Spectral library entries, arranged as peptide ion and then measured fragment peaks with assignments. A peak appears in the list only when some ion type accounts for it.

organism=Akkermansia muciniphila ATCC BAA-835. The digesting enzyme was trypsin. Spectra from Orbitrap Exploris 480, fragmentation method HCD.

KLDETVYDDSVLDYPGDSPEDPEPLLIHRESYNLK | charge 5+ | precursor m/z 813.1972
129.102=11 <y1-H2O>
136.076=34 <immonium Y>
147.113=4 <y1>
155.082=4 <PG internal>
199.108=6 <PE-CO internal>
227.103=11 <PE internal>
229.118=5 <LD internal>
251.102=6 <SY internal>
270.109=13 <PGD internal>
342.130=12 <PED internal>
357.139=17 <PGDS internal>
494.952=11 <y12^3>
570.317=12 <y14^3>
574.759=7 <b10-H2O^2>
583.765=7 <b10^2>
587.304=4 <b5>
624.294=7 <b11-H2O^2>
636.857=5 <y10^2>
684.025=15 <y17^3>
686.372=21 <b6>
741.925=56 <y12^2>
802.740=100 <y21^3>
806.448=6 <y13^2>
849.438=9 <b7>
854.973=74 <y14^2>
912.482=13 <y15^2>
964.463=7 <b8>
977.000=7 <y16^2>
1025.537=34 <y17^2>
1046.531=4 <y8>
1079.490=7 <b9>
1148.511=19 <b10-H2O>
1155.077=9 <y20^2>
1166.523=18 <b10>
1203.605=12 <y21^2>
1247.584=6 <b11-H2O>
1265.591=17 <b11>
1493.701=9 <b13>
1656.768=4 <b14>
Estimated confidence: 99%